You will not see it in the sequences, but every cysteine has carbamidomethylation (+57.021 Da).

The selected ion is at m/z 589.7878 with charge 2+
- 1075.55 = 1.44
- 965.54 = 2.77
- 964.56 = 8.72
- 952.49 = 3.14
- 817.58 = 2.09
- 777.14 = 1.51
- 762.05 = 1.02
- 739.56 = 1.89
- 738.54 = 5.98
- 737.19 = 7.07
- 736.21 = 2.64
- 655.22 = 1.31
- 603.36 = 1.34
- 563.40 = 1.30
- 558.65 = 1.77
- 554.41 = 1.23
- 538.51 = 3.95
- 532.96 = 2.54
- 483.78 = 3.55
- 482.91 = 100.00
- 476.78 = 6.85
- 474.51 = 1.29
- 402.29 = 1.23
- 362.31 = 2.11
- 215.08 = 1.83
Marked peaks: 362.31 y4, 738.54 y7, 964.56 y9, 482.91 y9^2, 817.58 b7, 538.51 b5-NH3, 739.56 y7 13C, 965.54 y9 13C
What it could be: {"LTPENFDAGSK": 0.99}
Mods: none; Molecular formula: C51H79N13O19; Precursor mass error: -0.4 ppm; Matched intensity: 76%; Backbone bonds with an ion: 3 of 10; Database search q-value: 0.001; Taxon: Mus musculus; Residues the ladder does not order: L1-T2, P3-E4, N5-D7, A8-K11

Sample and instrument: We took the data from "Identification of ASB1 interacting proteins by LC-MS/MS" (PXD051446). The origin of the sample is Mus musculus. Experimental condition: material: testis; treatment: anti-ASB1 immunoprecipitation; extract: immunoprecipitate, in-gel tryptic digest. Cleaved with trypsin. The mass spectrometer was LTQ Orbitrap Velos. Expect fragment mass errors of up to 0.5 m/z.